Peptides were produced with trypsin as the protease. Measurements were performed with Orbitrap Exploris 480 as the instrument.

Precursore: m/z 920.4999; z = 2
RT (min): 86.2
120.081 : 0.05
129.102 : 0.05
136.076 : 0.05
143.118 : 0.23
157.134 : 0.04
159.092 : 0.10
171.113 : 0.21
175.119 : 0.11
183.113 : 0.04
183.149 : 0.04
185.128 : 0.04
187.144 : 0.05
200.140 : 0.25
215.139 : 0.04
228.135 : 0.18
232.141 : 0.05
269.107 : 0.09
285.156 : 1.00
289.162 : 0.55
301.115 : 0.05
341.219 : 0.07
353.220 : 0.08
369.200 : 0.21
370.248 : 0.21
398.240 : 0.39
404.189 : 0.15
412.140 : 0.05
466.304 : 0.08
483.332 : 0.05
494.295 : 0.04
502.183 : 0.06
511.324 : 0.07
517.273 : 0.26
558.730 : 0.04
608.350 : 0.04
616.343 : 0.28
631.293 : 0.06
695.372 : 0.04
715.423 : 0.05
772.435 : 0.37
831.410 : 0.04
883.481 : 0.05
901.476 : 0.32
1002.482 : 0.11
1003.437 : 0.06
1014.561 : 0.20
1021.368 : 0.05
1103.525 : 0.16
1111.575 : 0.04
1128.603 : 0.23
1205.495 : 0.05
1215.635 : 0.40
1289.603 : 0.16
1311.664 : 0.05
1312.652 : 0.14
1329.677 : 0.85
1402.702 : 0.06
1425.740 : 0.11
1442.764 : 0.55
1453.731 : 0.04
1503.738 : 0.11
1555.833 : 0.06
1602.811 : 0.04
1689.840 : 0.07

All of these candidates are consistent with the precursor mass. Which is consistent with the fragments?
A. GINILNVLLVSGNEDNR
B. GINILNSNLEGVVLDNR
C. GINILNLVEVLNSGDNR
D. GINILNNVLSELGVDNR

Answer: B
Looking at matched b and y ions, we get 11 for A, 17 for B, 11 for C and 11 for D.

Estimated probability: 0.99
Labelled peaks: 175.12 [y1] | 289.16 [y2] | 404.19 [y3] | 517.27 [y4] | 616.34 [y5] | 772.44 [y7] | 901.48 [y8] | 1014.56 [y9] | 1128.60 [y10] | 1215.64 [y11] | 1329.68 [y12] | 1442.76 [y13] | 1555.83 [y14] | 171.11 [b2] | 285.16 [b3] | 398.24 [b4] | 511.32 [b5] | 1111.58 [y10-NH3] | 1311.66 [y12-H2O] | 1312.65 [y12-NH3] | 1425.74 [y13-NH3] | 883.48 [y16-NH3^2] | 494.30 [b5-NH3] | 695.37 [b7-NH3] | 143.12 [a2] | 370.25 [a4] | 483.33 [a5] | 200.14 [internal IN-CO] | 228.14 [internal IN] | 341.22 [internal INI]